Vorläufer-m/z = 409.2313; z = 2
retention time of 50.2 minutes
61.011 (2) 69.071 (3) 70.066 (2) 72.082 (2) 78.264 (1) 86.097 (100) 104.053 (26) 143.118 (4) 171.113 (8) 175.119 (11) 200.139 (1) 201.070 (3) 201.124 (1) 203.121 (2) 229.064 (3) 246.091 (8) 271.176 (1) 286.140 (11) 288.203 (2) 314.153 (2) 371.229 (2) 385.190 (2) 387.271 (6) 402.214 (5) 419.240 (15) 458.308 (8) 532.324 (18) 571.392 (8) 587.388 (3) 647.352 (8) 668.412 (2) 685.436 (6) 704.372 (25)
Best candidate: IGDLPFR
Confidence: 99%
Molecular formula: C38H60N10O10; Theoretical neutral mass: 816.4494 Da; Share of listed intensity explained: 68%; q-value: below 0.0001; Protein match: L-threonine dehydratase (ilvA, A1AZB5); Measured neutral mass: 816.448 Da; Residues whose order the peaks leave open: P5-F6
Annotation: {"y1": 175.119, "y3": 419.240, "y4": 532.324, "y5": 647.352, "y6": 704.372, "b2": 171.113, "b3": 286.140, "y3-NH3": 402.214, "a2": 143.118, "Imm-P": 70.066, "Imm-L/I": 86.097}

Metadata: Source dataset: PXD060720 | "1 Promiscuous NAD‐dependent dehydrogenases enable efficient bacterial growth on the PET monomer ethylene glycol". Material from Paracoccus denitrificans SD1 was analysed. Conditions of this sample: material: cells. Cleavage enzyme: trypsin. Fragment spectra were generated by HCD and measured on Orbitrap Exploris 480.